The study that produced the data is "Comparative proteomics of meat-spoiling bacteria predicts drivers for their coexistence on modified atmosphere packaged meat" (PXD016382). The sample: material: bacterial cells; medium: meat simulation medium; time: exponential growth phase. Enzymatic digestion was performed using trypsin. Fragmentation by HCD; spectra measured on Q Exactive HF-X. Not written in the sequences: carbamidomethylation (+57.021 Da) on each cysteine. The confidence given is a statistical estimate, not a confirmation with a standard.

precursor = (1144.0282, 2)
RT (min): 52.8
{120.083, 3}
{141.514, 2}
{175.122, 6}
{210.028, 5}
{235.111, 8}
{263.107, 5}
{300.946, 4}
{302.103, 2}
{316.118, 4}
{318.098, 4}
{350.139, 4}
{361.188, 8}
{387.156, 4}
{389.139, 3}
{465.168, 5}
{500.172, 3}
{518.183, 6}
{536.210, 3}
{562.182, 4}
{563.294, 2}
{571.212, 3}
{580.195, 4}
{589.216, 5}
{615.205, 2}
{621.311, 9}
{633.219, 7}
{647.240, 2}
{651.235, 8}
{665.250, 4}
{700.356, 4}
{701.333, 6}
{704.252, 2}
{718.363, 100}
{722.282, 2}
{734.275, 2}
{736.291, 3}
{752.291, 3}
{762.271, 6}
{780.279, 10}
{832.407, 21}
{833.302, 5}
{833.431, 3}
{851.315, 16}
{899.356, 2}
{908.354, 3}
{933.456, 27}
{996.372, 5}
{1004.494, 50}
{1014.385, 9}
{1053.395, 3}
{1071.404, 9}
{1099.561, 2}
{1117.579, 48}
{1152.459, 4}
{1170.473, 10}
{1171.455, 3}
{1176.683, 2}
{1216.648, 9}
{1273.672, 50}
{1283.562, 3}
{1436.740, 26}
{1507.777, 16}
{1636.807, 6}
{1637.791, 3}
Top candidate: DFSDDAEAYGVIATNPPYGER
Reliability: very high
Competing matches: n/a
Modifications: none; Mass error: +14.9 ppm; Matched intensity: 88%; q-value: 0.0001; Order not shown by the fragments: D1-F2, P17-Y18, G19-E20
Fragment matches:
{120.083, 3} imm. F
{141.514, 2} unassigned
{175.122, 6} y1
{210.028, 5} unassigned
{235.111, 8} a2
{263.107, 5} b2
{300.946, 4} unassigned
{302.103, 2} internal DDA
{316.118, 4} internal DAE
{318.098, 4} internal SDD
{350.139, 4} b3
{361.188, 8} y3
{387.156, 4} internal DAEA
{389.139, 3} internal SDDA
{465.168, 5} b4
{500.172, 3} unassigned
{518.183, 6} unassigned
{536.210, 3} unassigned
{562.182, 4} b5-H2O
{563.294, 2} unassigned
{571.212, 3} unassigned
{580.195, 4} b5
{589.216, 5} unassigned
{615.205, 2} unassigned
{621.311, 9} y5
{633.219, 7} b6-H2O
{647.240, 2} unassigned
{651.235, 8} b6
{665.250, 4} unassigned
{700.356, 4} y6-H2O
{701.333, 6} y6-NH3
{704.252, 2} unassigned
{718.363, 100} y6
{722.282, 2} unassigned
{734.275, 2} unassigned
{736.291, 3} unassigned
{752.291, 3} unassigned
{762.271, 6} b7-H2O
{780.279, 10} b7
{832.407, 21} y7
{833.302, 5} b8-H2O
{833.431, 3} unassigned
{851.315, 16} b8
{899.356, 2} unassigned
{908.354, 3} unassigned
{933.456, 27} y8
{996.372, 5} b9-H2O
{1004.494, 50} y9
{1014.385, 9} b9
{1053.395, 3} b10-H2O
{1071.404, 9} b10
{1099.561, 2} y10-H2O
{1117.579, 48} y10
{1152.459, 4} b11-H2O
{1170.473, 10} b11
{1171.455, 3} unassigned
{1176.683, 2} unassigned
{1216.648, 9} y11
{1273.672, 50} y12
{1283.562, 3} b12
{1436.740, 26} y13
{1507.777, 16} y14
{1636.807, 6} y15
{1637.791, 3} unassigned